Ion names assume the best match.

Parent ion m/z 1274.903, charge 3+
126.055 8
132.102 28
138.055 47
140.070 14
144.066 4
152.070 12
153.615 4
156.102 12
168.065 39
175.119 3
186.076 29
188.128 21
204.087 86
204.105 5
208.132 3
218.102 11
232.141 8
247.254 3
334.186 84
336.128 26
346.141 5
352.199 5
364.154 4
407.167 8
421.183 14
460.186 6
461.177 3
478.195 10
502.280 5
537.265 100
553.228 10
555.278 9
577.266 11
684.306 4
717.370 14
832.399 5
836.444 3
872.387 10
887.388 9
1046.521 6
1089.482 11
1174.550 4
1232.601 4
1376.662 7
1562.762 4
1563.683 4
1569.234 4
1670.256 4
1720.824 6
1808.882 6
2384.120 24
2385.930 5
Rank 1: none found
Neutral mass: 3821.687 Da

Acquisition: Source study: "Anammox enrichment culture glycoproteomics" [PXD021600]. Organisms in this study: Candidatus Kuenenia stuttgartensis and Candidatus Brocadia sapporoensis. Conditions of this sample: material: enrichment culture biomass. Proteins were proteolysed with trypsin. Fragment spectra were generated by HCD and measured on Q Exactive.